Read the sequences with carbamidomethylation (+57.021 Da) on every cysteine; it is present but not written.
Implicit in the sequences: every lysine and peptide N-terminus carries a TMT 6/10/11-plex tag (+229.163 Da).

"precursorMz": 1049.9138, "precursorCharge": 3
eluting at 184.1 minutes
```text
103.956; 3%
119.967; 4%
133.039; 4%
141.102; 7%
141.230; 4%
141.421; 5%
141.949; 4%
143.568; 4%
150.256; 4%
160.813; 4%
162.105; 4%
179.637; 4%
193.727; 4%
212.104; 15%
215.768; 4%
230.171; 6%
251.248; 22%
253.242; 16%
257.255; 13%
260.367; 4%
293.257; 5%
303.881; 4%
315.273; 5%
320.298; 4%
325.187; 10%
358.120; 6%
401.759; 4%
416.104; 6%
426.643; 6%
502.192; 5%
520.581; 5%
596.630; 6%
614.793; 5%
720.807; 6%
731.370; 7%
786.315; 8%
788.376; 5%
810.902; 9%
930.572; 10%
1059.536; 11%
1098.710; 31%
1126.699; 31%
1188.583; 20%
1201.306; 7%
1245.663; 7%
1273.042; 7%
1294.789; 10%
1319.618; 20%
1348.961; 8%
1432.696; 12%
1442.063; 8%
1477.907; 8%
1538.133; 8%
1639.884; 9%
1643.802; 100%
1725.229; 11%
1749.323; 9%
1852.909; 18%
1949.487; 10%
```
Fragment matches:
- 1059.536: y9
- 1188.583: y10
- 1319.618: y11
- 1432.696: y12
- 1643.802: y14
- 930.572: b5
- 1126.699: b7
- 1294.789: b9
- 325.187: int(IPN)
- 230.171: whole tag
First choice: KQGTGPVPAPIPNIMEELVQTQADR
Confidence in the match: highly likely
Formula: C132[13C]8H233N35[15N]2O42S; Mass error: +1.0 ppm; Explained intensity: 38%; Cleavages seen: 8 of 24; Precursor neutral mass: 3146.720 Da; Residues whose order the peaks leave open: K1-G5, P6-V7, P8-A9, P10-I11, P12-N13, E17-R25

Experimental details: Sample organism: Mytilus galloprovincialis. Conditions of this sample: run type: fraction series; material: gills; mixed conditions: control, solvent control (acetone) and TDCPP 10 µg/L at 7 and 28 days; extract: high pH reversed-phase peptide fraction; fraction: fraction 6. Proteolysis: trypsin. Spectra from LTQ Orbitrap Elite.